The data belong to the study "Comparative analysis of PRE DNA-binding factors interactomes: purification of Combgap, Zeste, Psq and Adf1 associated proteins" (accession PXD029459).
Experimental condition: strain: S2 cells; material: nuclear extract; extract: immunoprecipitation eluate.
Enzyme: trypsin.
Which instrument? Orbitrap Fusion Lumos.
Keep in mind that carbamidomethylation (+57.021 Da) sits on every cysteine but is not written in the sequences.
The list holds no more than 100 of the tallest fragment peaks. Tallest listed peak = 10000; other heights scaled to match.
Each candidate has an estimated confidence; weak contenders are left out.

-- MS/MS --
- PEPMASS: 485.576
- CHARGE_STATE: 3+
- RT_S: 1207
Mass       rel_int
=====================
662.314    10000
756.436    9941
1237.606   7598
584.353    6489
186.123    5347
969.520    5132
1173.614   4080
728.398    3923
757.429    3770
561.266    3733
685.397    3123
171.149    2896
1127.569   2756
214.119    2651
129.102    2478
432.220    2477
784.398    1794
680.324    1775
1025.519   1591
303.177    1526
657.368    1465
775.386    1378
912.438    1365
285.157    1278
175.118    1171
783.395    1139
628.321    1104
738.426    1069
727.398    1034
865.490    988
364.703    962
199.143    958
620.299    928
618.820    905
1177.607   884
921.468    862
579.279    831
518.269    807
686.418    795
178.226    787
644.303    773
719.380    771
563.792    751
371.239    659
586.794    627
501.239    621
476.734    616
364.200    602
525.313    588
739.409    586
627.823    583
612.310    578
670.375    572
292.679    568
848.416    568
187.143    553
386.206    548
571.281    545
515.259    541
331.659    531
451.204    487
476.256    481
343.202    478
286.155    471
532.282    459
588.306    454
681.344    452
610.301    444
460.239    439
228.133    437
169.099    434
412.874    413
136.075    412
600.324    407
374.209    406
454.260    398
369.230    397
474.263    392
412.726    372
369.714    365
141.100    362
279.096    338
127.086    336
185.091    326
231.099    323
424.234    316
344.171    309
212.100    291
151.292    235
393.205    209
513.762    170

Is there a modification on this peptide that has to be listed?
No modification to report.

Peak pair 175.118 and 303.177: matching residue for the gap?
The peaks are 128.059 apart, matching glutamine (Q) with residue mass 128.059.

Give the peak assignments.
662.314 = y5, 561.266 = y4, 432.220 = y3, 680.324 = b6, 303.177 = y2, 775.386 = y6, 175.118 = y1, 579.279 = b5, 644.303 = y5-H2O, 331.659 = y5++, 286.155 = y2-NH3, 136.075 = Y immonium

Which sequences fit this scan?
TKYDATLTEEQR [confident]

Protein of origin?
Mitochondrial transcription factor A, isoform B (TFAM, Q86BR8), residues 143 to 154.